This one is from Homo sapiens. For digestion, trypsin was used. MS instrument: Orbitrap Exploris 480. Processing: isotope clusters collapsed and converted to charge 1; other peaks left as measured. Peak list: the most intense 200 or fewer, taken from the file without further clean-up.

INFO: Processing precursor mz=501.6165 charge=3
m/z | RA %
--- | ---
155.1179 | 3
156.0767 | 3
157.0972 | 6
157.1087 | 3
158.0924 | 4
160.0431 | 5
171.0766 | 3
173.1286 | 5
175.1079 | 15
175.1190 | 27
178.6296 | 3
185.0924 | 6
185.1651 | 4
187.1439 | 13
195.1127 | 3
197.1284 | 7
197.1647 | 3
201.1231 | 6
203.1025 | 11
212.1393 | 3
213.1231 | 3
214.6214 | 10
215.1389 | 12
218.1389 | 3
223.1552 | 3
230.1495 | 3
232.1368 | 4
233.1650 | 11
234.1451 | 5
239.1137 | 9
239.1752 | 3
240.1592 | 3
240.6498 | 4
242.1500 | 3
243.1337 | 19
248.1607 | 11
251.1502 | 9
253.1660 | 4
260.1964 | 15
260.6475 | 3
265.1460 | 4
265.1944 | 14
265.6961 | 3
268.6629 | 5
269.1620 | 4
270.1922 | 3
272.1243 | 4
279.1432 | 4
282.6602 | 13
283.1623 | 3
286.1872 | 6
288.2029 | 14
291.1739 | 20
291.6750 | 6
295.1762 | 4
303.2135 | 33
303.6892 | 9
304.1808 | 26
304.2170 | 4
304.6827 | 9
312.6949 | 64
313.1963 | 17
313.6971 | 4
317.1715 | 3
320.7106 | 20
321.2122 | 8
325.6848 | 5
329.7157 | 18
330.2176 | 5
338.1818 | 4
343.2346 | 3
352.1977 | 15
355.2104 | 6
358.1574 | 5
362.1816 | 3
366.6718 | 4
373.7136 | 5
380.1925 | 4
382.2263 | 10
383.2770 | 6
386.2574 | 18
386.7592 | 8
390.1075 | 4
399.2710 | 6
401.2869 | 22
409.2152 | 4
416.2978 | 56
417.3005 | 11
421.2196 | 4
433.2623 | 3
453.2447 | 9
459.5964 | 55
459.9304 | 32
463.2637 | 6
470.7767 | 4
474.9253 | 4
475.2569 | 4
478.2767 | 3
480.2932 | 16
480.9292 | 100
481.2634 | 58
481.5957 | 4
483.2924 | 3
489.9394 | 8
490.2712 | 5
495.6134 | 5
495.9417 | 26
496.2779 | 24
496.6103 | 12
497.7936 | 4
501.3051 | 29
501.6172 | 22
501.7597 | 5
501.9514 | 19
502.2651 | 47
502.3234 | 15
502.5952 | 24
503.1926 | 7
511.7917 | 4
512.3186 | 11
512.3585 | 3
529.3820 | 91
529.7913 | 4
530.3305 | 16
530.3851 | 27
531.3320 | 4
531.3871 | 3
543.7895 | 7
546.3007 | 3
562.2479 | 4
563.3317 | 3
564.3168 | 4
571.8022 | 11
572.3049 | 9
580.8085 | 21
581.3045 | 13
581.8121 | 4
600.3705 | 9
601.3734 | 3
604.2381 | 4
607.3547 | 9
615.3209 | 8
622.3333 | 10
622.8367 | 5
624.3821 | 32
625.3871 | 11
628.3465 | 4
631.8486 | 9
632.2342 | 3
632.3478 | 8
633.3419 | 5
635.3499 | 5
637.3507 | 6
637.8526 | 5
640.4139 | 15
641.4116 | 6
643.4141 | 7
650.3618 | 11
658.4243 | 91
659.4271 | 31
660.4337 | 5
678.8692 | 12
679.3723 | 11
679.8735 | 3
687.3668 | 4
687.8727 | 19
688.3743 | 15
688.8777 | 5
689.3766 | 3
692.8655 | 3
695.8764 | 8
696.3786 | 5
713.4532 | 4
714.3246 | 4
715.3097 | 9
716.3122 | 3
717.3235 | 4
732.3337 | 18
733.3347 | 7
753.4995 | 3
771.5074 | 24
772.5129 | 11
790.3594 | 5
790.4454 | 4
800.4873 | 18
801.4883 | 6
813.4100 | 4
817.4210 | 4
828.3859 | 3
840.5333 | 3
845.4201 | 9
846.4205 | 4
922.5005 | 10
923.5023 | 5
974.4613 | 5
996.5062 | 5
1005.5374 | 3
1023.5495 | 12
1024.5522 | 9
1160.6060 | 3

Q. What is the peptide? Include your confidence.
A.
#1 KTLHTC(triox)LELLRK, highly likely

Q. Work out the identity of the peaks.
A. {"303.2135": "y2+ +RK", "416.2978": "y3+ +L", "529.3820": "y4+ +L", "265.1944": "y4++", "658.4243": "y5+ +E", "329.7157": "y5++", "771.5074": "y6+ +L", "386.2574": "y6++", "922.5005": "y7+ +C(triox)", "1023.5495": "y8+ +T", "1160.6060": "y9+ +H", "580.8085": "y9++", "637.3507": "y10++ +L", "687.8727": "y11++ +T", "230.1495": "b2+ +KT", "343.2346": "b3+ +L", "480.2932": "b4+ +H", "240.6498": "b4++", "291.1739": "b5++ +T", "732.3337": "b6+ +C(triox)", "366.6718": "b6++", "845.4201": "b7+ +L", "974.4613": "b8+ +E", "678.8692": "b11++ +LLR", "286.1872": "y2-NH3+", "399.2710": "y3-NH3+", "512.3585": "y4-NH3+", "640.4139": "y5-H2O+", "320.7106": "y5-H2O++", "753.4995": "y6-H2O+", "453.2447": "y7-NH3++", "1005.5374": "y8-H2O+", "571.8022": "y9-H2O++", "628.3465": "y10-H2O++", "212.1393": "b2-H2O+", "213.1231": "b2-NH3+", "463.2637": "b4-NH3+", "232.1368": "b4-NH3++", "563.3317": "b5-H2O+", "564.3168": "b5-NH3+", "282.6602": "b5-NH3++", "714.3246": "b6-H2O+", "715.3097": "b6-NH3+", "358.1574": "b6-NH3++", "828.3859": "b7-NH3+", "817.4210": "a7+", "495.6134": "parent-H2O+++", "495.9417": "parent-NH3+++", "501.6172": "parent+++", "187.1439": "internal TL-CO", "197.1284": "internal TL-H2O", "215.1389": "internal TL", "223.1552": "internal LH-CO", "239.1137": "internal HT", "243.1337": "internal LE", "251.1502": "internal LH", "270.1922": "internal LR", "352.1977": "internal TLH", "383.2770": "internal LLR", "390.1075": "internal HTC(triox)", "503.1926": "internal LHTC(triox)", "512.3186": "internal ELLR", "265.6961": "y4++ M+1", "283.1623": "b5-NH3++ M+1", "291.6750": "b5++ M+1", "304.2170": "y2+ M+1", "321.2122": "y5-H2O++ M+1", "330.2176": "y5++ M+1", "386.7592": "y6++ M+1", "417.3005": "y3+ M+1", "496.2779": "parent-NH3+++ M+1", "496.6103": "parent-NH3+++ M+2", "501.9514": "parent+++ M+1", "530.3851": "y4+ M+1", "531.3871": "y4+ M+2", "572.3049": "y9-H2O++ M+1", "581.3045": "y9++ M+1", "637.8526": "y10++ M+1", "641.4116": "y5-H2O+ M+1", "659.4271": "y5+ M+1", "660.4337": "y5+ M+2", "679.3723": "b11++ M+1", "679.8735": "b11++ M+2", "688.3743": "y11++ M+1", "688.8777": "y11++ M+2", "689.3766": "y11++ M+3", "716.3122": "b6-NH3+ M+1", "733.3347": "b6+ M+1", "772.5129": "y6+ M+1", "846.4205": "b7+ M+1", "923.5023": "y7+ M+1", "1024.5522": "y8+ M+1"}

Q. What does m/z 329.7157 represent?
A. At m/z 329.7157 the ion is y5++, which denotes the last 5 residues (ELLRK), charge 2+.

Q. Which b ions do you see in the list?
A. b2, b3, b4, b5, b6, b7, b8 and b11.